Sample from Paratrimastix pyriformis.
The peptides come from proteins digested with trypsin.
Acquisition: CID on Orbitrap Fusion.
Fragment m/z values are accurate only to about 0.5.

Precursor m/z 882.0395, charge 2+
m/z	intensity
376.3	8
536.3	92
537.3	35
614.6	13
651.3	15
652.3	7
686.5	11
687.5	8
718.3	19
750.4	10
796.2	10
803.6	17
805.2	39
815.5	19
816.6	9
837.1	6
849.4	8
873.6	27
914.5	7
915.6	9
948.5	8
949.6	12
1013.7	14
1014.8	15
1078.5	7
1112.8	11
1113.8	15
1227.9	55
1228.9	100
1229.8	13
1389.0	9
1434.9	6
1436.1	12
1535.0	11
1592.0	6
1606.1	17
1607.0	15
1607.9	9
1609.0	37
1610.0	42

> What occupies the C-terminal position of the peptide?
K, lysine.

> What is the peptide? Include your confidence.
[TMT6plex]-VK[TMT6plex]EVVVDC[Carbamidomethyl]K[TMT6plex]
How sure: firm

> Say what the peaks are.
376.3 (y1), 536.3 (y2), 651.3 (y3), 750.4 (y4), 849.4 (y5), 948.5 (y6), 1434.9 (y8), 718.3 (y8^2), 686.5 (b2), 815.5 (b3), 914.5 (b4), 1013.7 (b5), 1112.8 (b6), 1227.9 (b7), 614.6 (b7^2), 537.3 (y2 13C), 652.3 (y3 13C), 816.6 (b3 13C)